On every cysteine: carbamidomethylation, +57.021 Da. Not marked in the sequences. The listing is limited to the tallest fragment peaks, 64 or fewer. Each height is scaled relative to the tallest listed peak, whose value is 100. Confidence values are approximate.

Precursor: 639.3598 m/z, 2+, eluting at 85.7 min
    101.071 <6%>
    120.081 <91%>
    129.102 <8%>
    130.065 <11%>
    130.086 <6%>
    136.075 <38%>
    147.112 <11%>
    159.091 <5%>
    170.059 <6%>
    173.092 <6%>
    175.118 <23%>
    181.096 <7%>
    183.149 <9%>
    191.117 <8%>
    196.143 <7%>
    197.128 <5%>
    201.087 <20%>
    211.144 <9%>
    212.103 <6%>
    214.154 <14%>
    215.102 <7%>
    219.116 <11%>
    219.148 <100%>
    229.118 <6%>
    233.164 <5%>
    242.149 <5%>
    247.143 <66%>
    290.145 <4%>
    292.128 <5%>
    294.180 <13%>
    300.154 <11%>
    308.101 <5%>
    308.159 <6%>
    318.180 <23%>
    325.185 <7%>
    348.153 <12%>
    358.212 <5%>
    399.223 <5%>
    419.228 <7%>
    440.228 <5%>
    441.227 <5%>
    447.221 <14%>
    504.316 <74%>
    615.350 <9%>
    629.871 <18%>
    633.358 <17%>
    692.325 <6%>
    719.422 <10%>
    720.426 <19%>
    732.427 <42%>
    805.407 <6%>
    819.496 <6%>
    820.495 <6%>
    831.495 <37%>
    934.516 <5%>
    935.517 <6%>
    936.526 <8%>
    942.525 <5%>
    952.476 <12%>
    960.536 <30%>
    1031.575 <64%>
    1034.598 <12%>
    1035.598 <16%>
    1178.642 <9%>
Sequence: VFAEVVEPLFK - 0.99
Modifications: none | Elemental formula: C63H96N12O16 | Theoretical neutral mass: 1276.7067 Da | Precursor neutral mass: 1276.705 Da
Peak assignments: 120.081 is imm(F); 129.102 is y1-H2O; 130.086 is y1-NH3; 147.112 is y1; 173.092 is internal AE-CO; 183.149 is internal PL-CO; 201.087 is internal AE; 211.144 is internal PL; 219.148 is a2; 229.118 is internal EV; 247.143 is b2; 294.180 is y2; 300.154 is internal AEV; 318.180 is b3; 348.153 is internal FAE; 358.212 is internal PLF; 399.223 is internal AEVV; 419.228 is a4; 447.221 is b4; 504.316 is y4; 615.350 is y5-H2O; 633.358 is y5; 732.427 is y6; 831.495 is y7; 942.525 is y8-H2O; 960.536 is y8; 1031.575 is y9; 1178.642 is y10

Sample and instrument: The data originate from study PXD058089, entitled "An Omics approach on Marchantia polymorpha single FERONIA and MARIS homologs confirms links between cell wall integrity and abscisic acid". The specimen is from Marchantia polymorpha. Experimental condition: run type: fraction series; material: thallus with rhizoids; pooled conditions: Tak-1, Tak-2, Mpfer-1, Mpmri-1; extract: strong cation exchange fractionation; fraction: SCX fraction 8. The protein sample was treated with trypsin for digestion. For these measurements the instrument was Q Exactive Plus and fragmentation was done by HCD.